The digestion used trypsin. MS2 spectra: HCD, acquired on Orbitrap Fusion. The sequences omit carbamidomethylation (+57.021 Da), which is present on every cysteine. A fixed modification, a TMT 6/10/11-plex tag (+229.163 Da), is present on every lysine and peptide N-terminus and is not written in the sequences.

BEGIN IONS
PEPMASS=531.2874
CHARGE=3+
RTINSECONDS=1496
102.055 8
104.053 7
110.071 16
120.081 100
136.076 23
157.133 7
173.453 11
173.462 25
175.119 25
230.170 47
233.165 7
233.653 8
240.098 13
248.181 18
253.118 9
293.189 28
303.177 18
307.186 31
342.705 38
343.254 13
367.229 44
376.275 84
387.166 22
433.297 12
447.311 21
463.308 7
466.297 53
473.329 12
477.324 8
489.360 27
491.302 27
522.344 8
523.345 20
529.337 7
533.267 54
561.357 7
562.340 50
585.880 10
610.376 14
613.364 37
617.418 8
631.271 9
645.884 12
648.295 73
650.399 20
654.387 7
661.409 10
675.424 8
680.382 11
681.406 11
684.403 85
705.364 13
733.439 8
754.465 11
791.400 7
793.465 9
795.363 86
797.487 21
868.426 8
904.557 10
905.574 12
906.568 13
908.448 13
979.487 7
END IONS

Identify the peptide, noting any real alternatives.
1. HVFAIFN(deam)TEQR	confident, 99%

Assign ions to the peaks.
imm(E): 102.055
imm(H): 110.071
imm(F): 120.081
y_1: 175.119
tag ion: 230.170
b_2++: 233.653
y_2: 303.177
b_3++: 307.186
b_4++: 342.705
b_1: 367.229
b_2: 466.297
y_4: 533.267
b_3: 613.364
y_5-NH3: 631.271
y_5: 648.295
b_4: 684.403
y_6: 795.363
b_5: 797.487
y_7: 908.448
y_8: 979.487

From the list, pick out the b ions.
b1, b2, b3, b4 and b5.

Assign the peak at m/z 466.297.
The peak at m/z 466.297 is the ion b_2, which here means the first 2 residues (HV), charge 1+.

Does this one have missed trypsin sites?
No site was missed.

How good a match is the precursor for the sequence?
theoretical_mz=531.2859; error=+2.9 ppm.